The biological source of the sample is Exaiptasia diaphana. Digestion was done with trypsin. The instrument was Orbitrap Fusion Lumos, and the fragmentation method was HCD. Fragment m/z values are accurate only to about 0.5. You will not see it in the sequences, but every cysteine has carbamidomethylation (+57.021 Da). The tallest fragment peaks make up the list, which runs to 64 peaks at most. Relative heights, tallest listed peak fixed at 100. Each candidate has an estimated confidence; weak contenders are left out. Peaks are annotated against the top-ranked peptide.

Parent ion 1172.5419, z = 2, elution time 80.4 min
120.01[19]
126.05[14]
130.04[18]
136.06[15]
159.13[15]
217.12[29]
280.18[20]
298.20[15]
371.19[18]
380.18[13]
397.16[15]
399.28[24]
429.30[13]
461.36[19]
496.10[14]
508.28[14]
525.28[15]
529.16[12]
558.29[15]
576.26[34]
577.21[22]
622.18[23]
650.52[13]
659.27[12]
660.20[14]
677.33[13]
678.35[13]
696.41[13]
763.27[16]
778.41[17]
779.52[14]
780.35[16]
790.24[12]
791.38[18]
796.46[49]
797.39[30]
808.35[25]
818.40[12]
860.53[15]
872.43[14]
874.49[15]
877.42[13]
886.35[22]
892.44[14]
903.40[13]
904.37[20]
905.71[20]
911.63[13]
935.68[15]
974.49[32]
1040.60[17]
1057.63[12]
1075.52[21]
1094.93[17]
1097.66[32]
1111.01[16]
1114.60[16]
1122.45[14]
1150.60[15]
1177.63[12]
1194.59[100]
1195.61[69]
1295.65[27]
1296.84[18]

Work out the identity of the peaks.
796.46 = y(7), 1040.60 = y(9), 1097.66 = y(10), 1194.59 = y(11), 1295.65 = y(12), 380.18 = b(3), 508.28 = b(4), 622.18 = b(5), 808.35 = b(6), 1150.60 = b(9), 778.41 = y(7)-H2O, 790.24 = b(6)-H2O, 791.38 = b(6)-NH3, 903.40 = b(7)-H2O, 904.37 = b(7)-NH3, 780.35 = a(6), 1122.45 = a(9), 159.13 = immonium W, 797.39 = y(7) 13C, 1195.61 = y(11) 13C, 1296.84 = y(12) 13C

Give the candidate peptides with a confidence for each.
{"YSEQNWLQTPGPFPSLYDTT": "99%"}

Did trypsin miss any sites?
Count: 0.

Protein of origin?
Phytanoyl-CoA dioxygenase (A0A913YCP8), residues 268 to 287.